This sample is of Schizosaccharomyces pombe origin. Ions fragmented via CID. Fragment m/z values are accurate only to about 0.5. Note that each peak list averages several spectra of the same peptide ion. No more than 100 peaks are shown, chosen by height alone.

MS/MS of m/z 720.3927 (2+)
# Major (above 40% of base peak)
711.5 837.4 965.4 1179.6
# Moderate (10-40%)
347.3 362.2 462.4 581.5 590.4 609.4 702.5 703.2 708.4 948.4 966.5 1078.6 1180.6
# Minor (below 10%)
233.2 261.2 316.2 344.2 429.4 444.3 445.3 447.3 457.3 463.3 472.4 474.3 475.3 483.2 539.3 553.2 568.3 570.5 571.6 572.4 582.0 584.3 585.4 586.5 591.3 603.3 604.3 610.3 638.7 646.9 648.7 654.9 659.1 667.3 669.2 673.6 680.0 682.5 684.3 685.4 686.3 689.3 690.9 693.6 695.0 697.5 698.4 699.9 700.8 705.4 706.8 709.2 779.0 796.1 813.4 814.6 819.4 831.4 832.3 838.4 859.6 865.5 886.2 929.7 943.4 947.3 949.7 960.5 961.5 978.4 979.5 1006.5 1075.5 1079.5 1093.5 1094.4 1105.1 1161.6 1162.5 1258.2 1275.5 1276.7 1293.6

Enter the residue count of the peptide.
Its length is 12 residues.

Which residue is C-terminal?
Residue: lysine (K).

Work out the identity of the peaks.
- 711.5: prec-H2O^2
- 1179.6: y(10)
- 965.4: y(8)
- 837.4: y(7)
- 609.4: y(5)
- 581.5: y(10)-H2O^2
- 708.4: y(6)
- 1180.6: b(10)
- 1078.6: y(9)
- 462.4: y(4)
- 948.4: y(8)-NH3
- 966.5: y(8) 13C
- 590.4: y(10)^2
- 362.2: b(3)
- 347.3: y(3)
- 831.4: b(7)
- 457.3: b(4)-H2O
- 838.4: y(7) 13C
- 978.4: b(8)
- 344.2: b(3)-H2O
- 1093.5: b(9)
- 233.2: a(2)
- 603.3: b(5)
- 585.4: b(5)-H2O
- 261.2: b(2)
- 1079.5: y(9) 13C
- 813.4: b(7)-H2O
- 819.4: y(7)-H2O
- 960.5: b(8)-H2O
- 475.3: b(4)
- 832.3: b(7) 13C
- 610.3: y(5) 13C
- 1293.6: b(11)
- 1075.5: b(9)-H2O
- 814.6: b(7)-H2O 13C
- 463.3: y(4) 13C
- 444.3: y(4)-H2O
- 1161.6: y(10)-H2O
- 1094.4: b(9) 13C
- 447.3: a(4)
- 979.5: b(8) 13C
- 604.3: b(5) 13C

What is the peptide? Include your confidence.
FLTLQEVFDSLK
Match confidence: near certain
Competing matches: -

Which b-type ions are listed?
b2, b3, b4, b5, b7, b8, b9, b10 and b11.

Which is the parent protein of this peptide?
AMP deaminase (ada1, P50998), residues 354 to 365.